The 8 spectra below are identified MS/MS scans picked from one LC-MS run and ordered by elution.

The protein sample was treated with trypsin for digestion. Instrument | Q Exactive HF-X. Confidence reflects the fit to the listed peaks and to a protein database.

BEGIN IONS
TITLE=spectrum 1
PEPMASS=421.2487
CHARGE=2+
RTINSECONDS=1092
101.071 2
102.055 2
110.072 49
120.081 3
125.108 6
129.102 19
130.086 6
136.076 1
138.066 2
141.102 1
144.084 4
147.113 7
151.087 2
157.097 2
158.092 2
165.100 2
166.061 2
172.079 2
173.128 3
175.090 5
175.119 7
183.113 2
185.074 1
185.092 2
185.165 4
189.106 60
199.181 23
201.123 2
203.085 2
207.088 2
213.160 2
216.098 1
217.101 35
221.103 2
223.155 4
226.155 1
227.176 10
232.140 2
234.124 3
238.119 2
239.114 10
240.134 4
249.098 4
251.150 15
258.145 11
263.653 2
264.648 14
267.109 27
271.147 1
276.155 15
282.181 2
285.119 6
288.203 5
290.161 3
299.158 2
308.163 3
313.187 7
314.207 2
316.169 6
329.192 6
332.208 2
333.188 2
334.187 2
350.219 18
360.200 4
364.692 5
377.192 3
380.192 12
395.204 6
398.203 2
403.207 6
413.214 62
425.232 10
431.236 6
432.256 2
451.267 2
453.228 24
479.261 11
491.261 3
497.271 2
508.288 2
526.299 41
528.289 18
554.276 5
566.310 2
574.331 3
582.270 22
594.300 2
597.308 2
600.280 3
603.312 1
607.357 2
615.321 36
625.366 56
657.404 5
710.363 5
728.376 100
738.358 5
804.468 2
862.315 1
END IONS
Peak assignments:
175.119,y1
232.140,y2
360.200,y3
431.236,y4
528.289,y5
264.648,y5++
615.321,y6
308.163,y6++
227.176,b2
314.207,b3
158.092,y1-NH3
597.308,y6-H2O
299.158,y6-H2O++
199.181,a2
101.071,imm(Q)
Best match: LLSPAQGR (90%)
Matched intensity: 14%

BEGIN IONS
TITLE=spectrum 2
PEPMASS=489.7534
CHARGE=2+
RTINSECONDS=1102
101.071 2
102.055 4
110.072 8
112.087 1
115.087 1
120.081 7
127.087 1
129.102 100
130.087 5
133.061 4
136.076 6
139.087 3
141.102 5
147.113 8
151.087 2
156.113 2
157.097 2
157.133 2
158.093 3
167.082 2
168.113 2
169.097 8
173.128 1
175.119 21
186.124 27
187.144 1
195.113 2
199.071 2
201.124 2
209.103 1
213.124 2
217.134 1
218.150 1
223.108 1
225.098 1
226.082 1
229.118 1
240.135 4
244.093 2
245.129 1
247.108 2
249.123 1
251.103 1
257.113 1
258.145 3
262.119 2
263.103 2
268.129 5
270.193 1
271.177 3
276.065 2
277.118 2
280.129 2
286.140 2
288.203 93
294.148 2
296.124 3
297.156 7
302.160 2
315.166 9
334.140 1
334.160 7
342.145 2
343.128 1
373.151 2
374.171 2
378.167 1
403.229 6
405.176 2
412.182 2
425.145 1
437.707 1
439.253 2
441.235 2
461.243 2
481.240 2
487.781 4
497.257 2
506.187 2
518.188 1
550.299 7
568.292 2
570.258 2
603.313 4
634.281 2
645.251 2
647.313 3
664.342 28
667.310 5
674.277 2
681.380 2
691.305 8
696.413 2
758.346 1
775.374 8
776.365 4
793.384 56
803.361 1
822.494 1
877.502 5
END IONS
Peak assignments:
175.119,y1
288.203,y2
403.229,y3
550.299,y4
664.342,y5
793.384,y6
461.243,y7++
186.124,b2
315.166,b3
691.305,b6
158.093,y1-NH3
270.193,y2-H2O
271.177,y2-NH3
647.313,y5-NH3
775.374,y6-H2O
776.365,y6-NH3
168.113,b2-H2O
169.097,b2-NH3
297.156,b3-H2O
412.182,b4-NH3
280.129,b5-NH3++
674.277,b6-NH3
481.240,precursor-NH3++
201.124,internal-DI-CO
226.082,internal-EN-H2O
229.118,internal-DI
240.135,internal-KE-H2O
244.093,internal-EN
258.145,internal-KE
262.119,internal-NF
263.103,internal-FD
506.187,internal-ENFD
102.055,imm(E)
112.087,imm(R-NH3)
120.081,imm(F)
Best match: GKENFDIR (99%)
Matched intensity: 57%

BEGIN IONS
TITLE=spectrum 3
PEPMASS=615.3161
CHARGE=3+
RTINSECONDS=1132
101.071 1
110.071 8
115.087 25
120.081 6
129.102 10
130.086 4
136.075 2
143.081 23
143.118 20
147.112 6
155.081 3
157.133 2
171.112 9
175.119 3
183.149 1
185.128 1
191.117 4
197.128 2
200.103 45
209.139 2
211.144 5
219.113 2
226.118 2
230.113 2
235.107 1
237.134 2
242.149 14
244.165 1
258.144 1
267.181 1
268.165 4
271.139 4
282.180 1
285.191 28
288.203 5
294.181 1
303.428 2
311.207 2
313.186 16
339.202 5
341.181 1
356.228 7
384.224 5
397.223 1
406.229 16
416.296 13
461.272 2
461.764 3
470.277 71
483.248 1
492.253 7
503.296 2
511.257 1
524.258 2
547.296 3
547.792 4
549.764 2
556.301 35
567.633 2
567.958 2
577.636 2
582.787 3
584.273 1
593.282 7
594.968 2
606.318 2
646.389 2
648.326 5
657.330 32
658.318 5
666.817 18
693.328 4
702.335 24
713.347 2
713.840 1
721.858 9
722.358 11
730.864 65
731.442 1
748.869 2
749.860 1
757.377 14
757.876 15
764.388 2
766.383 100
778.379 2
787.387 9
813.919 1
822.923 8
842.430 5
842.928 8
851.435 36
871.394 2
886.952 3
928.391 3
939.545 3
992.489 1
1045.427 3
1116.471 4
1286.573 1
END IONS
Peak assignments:
147.112,y1
416.296,y3
646.389,y5
939.545,y7
470.277,y7++
556.301,y9++
657.330,y11++
730.864,y12++
766.383,y13++
822.923,y14++
851.435,y15++
567.958,y15+++
886.952,y16++
143.081,b2
200.103,b3
313.186,b4
384.224,b5
129.102,y1-H2O
130.086,y1-NH3
461.272,y7-H2O++
461.764,y7-NH3++
547.296,y9-H2O++
547.792,y9-NH3++
648.326,y11-H2O++
721.858,y12-H2O++
722.358,y12-NH3++
757.377,y13-H2O++
757.876,y13-NH3++
813.919,y14-H2O++
842.430,y15-H2O++
842.928,y15-NH3++
115.087,a2
285.191,a4
356.228,a5
143.118,internal-GL-CO
157.133,internal-LA-CO
171.112,internal-GL
185.128,internal-LA
191.117,internal-AF-CO
219.113,internal-AF
235.107,internal-FS
242.149,internal-AGL
524.258,internal-HRTE
110.071,imm(H)
120.081,imm(F)
Best match: AAGLAFSDGDHRTEIRK (99%)
Matched intensity: 78%

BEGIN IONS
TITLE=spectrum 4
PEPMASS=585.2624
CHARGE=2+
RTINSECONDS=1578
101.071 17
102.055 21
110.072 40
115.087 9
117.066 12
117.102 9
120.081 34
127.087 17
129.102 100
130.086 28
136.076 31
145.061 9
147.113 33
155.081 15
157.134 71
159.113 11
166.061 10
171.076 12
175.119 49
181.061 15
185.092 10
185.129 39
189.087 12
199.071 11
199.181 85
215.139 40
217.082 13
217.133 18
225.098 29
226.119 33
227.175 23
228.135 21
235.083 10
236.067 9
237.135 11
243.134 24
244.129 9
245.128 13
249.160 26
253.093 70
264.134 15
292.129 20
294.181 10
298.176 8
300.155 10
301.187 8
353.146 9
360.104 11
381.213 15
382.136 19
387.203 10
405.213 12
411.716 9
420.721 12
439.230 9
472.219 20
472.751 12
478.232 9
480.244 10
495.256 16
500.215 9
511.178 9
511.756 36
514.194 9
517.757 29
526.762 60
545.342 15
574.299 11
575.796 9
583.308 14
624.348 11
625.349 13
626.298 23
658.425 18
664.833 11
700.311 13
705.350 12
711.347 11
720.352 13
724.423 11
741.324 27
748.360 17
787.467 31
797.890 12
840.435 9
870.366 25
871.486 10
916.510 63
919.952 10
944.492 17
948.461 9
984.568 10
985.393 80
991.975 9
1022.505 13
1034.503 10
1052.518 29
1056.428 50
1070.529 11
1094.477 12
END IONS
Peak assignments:
147.113,y1
294.181,y2
381.213,y3
495.256,y4
626.298,y5
741.324,y6
870.366,y7
985.393,y8
1056.428,y9
185.129,b2
300.155,b3
129.102,y1-H2O
130.086,y1-NH3
478.232,y4-NH3
157.134,a2
360.104,internal-DED
102.055,imm(E)
120.081,imm(F)
Best match: LADEDMNSFK (99%)
Matched intensity: 29%

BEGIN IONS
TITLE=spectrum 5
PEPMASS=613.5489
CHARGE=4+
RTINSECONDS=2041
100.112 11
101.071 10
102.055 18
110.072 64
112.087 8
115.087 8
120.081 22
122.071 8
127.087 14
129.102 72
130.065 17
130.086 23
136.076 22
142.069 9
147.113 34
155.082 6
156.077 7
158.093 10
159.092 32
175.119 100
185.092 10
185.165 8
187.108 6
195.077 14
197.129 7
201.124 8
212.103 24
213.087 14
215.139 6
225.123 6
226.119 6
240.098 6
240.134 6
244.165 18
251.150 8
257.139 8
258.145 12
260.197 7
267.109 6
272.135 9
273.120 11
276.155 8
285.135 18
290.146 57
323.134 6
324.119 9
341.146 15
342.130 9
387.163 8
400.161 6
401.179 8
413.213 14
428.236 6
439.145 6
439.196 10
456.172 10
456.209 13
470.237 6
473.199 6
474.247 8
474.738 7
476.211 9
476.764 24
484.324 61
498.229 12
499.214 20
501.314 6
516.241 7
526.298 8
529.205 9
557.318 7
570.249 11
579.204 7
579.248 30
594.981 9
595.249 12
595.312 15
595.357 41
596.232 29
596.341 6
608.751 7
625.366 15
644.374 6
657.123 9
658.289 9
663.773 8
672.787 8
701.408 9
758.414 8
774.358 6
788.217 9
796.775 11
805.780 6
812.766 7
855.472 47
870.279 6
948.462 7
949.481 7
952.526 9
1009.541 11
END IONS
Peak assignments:
147.113,y1
260.197,y2
644.374,y6
758.414,y7
855.472,y8
428.236,y8++
952.526,y9
476.764,y9++
1009.541,y10
285.135,b2
529.205,b4
579.248,b10++
129.102,y1-H2O
130.086,y1-NH3
663.773,b11-NH3++
257.139,a2
400.161,internal-NNNG
102.055,imm(E)
110.072,imm(H)
120.081,imm(F)
159.092,imm(W)
Best match: HFEDGKDVNDWVGPPNNNGVIK (90%)
Matched intensity: 32%

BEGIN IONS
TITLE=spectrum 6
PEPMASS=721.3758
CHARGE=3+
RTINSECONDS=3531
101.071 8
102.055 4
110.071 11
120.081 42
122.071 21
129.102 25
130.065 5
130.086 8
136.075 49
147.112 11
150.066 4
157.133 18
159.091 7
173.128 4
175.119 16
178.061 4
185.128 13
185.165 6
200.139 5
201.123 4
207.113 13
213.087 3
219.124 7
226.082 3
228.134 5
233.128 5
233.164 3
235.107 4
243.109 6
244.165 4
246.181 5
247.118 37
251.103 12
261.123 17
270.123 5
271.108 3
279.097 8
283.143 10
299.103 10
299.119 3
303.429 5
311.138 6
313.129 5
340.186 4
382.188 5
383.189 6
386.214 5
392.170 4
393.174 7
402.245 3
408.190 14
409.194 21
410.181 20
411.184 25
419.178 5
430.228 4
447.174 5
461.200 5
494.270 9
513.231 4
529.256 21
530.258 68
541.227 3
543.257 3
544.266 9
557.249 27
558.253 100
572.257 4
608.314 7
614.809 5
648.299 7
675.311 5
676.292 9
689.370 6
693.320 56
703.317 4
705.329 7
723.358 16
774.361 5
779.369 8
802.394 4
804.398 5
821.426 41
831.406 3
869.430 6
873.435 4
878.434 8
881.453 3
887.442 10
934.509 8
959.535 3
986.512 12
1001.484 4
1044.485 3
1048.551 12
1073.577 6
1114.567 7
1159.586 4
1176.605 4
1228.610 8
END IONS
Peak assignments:
175.119,y1
494.270,y4
608.314,y5
821.426,y7
934.509,y8
1048.551,y9
1176.605,y10
185.128,b2
774.361,b7
887.442,b8
986.512,b9
1114.567,b10
1228.610,b11
614.809,b11++
705.329,y6-NH3
804.398,y7-NH3
1159.586,y10-NH3
869.430,b8-H2O
157.133,a2
101.071,imm(Q)
110.071,imm(H)
136.075,imm(Y)
Best match: LAGYMHTLVQNLVNNGYVR (99%)
Matched intensity: 24%

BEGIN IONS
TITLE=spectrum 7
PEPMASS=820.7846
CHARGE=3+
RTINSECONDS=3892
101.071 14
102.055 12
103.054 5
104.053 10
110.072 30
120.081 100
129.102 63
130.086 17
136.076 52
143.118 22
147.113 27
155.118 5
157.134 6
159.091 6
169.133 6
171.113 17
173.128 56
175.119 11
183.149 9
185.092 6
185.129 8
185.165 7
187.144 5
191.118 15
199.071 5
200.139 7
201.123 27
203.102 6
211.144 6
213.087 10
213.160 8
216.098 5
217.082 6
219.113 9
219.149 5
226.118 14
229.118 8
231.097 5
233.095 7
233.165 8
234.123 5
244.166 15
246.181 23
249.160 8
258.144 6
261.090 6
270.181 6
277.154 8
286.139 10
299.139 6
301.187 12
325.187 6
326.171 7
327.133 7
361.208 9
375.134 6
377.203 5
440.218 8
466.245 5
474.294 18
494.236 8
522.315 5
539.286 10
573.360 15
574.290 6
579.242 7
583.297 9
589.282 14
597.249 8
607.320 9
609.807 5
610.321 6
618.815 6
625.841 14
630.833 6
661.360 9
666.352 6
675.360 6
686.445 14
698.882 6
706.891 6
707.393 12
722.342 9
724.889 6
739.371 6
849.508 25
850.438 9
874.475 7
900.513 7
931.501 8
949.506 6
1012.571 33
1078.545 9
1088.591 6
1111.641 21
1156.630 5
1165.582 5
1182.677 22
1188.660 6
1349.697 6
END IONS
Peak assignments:
147.113,y1
246.181,y2
361.208,y3
474.294,y4
573.360,y5
686.445,y6
849.508,y7
1012.571,y8
1111.641,y9
1182.677,y10
171.113,b2
286.139,b3
494.236,b5
607.320,b6
722.342,b7
850.438,b8
949.506,b9
1078.545,b10
1165.582,b11
583.297,b11++
1349.697,b13
675.360,b13++
724.889,b14++
129.102,y1-H2O
130.086,y1-NH3
931.501,b9-H2O
574.290,b11-H2O++
630.833,b12-H2O++
666.352,b13-H2O++
143.118,a2
258.144,a3
440.218,internal-YYL
539.286,internal-VYYL
102.055,imm(E)
110.072,imm(H)
136.076,imm(Y)
Best match: VADAHLDKVESIAVYYLVLDVK (99%)
Matched intensity: 47%

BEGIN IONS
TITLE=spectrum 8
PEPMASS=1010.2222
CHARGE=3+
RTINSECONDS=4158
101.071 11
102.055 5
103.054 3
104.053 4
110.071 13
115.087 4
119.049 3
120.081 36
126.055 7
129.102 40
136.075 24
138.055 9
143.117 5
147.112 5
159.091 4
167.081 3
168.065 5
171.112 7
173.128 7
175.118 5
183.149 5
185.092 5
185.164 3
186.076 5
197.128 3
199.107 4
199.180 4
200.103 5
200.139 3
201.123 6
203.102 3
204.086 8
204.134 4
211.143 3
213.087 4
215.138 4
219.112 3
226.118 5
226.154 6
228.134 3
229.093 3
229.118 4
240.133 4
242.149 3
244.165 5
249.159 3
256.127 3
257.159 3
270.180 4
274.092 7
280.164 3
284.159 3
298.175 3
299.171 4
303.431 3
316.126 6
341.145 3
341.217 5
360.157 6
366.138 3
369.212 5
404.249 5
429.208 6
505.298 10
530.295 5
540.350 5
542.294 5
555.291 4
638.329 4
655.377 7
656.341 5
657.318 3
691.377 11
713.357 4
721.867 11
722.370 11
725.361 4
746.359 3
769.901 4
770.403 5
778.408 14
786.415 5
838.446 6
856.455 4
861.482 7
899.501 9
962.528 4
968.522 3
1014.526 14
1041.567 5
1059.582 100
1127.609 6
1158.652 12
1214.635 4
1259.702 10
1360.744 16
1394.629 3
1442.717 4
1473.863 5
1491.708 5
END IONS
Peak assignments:
147.112,y1
204.134,y2
404.249,y4
505.298,y5
691.377,y6
861.482,y8
962.528,y9
1059.582,y10
530.295,y10++
1158.652,y11
1259.702,y12
1360.744,y13
171.112,b2
299.171,b3
540.350,b5
655.377,b6
786.415,b7
899.501,b8
1014.526,b9
1127.609,b10
1214.635,b11
1442.717,b13
721.867,b13++
778.408,b14++
129.102,y1-H2O
1041.567,y10-H2O
713.357,b13-NH3++
769.901,b14-NH3++
143.117,a2
173.128,internal-LS-CO
185.092,internal-TT-H2O
197.128,internal-VP
199.107,internal-PT
200.139,internal-NL-CO
201.123,internal-LS
203.102,internal-TT
215.138,internal-LT
228.134,internal-NL
229.093,internal-NN
229.118,internal-LD
242.149,internal-LQ
256.127,internal-PTG
257.159,internal-QK
280.164,internal-TVP-H2O
298.175,internal-TVP
316.126,internal-SNN
341.217,internal-NLL
360.157,internal-LDM
369.212,internal-PTGL
429.208,internal-LSNN
555.291,internal-PTGLW
656.341,internal-PTGLWT
101.071,imm(Q)
104.053,imm(M)
159.091,imm(W)
722.370,b13++ M+1
770.403,b14-NH3++ M+1
Best match: GLQKLDMLDLSNNLLTTVPTGLWTSLGK (99%)
Matched intensity: 65%